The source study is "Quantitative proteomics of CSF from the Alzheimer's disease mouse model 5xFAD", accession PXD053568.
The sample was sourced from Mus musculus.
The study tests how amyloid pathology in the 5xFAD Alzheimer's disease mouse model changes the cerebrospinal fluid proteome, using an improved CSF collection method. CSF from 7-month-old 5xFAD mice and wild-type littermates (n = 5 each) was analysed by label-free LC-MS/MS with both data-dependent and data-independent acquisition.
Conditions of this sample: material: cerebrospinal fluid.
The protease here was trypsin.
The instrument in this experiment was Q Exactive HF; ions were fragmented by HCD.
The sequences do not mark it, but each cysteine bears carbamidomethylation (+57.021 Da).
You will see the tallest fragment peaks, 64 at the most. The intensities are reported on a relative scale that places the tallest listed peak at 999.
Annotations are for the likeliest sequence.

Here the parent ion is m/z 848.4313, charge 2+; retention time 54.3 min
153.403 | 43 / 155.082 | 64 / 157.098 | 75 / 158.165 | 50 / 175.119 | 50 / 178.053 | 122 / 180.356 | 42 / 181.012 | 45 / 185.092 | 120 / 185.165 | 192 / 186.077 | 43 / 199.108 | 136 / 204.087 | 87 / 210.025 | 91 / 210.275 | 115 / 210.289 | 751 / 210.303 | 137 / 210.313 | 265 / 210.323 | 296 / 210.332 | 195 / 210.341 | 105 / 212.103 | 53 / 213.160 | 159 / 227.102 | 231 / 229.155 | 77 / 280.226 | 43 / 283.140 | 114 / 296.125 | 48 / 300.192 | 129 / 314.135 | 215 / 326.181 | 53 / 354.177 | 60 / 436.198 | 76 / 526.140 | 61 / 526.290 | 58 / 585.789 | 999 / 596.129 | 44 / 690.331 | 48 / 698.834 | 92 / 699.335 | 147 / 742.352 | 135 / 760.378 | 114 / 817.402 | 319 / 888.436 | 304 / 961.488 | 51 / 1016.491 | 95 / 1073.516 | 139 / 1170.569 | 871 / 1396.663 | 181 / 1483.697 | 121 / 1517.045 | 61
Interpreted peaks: 175.119 -> y_1 +R, 436.198 -> y_3 +TC, 760.378 -> y_6 +PNL, 817.402 -> y_7 +G, 888.436 -> y_8 +A, 1016.491 -> y_10 +GA, 1073.516 -> y_11 +G, 1170.569 -> y_12 +P, 585.789 -> y_12^2+, 1396.663 -> y_14 +PE, 698.834 -> y_14^2+, 1483.697 -> y_15 +S, 742.352 -> y_15^2+, 213.160 -> b_2 +IV, 300.192 -> b_3 +S, 526.290 -> b_5 +PE, 185.165 -> a_2, 155.082 -> internal PG, 157.098 -> internal SP-CO, 185.092 -> internal SP, 199.108 -> internal PE-CO, 212.103 -> internal PN, 227.102 -> internal PE, 283.140 -> internal PGGA, 296.125 -> internal SPE-H2O, 314.135 -> internal SPE, 354.177 -> internal PGGAA, 699.335 -> y_14^2+ iso1
Putative peptide: IVSPEPGGAAGPNLTCR
Conf.: confident, 99%
PTMs: only the fixed ones
Formula: C71H118N22O24S
Explained intensity: 65%
Bonds covered: 10 of 16
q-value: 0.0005
From protein: Seizure 6-like protein 2 (Sez6l2, Q4V9Z5)
Location: 361-377
Organism: Mus musculus
Residues whose order the peaks leave open: I1-V2, P4-E5, G8-A9, P12-L14, T15-C16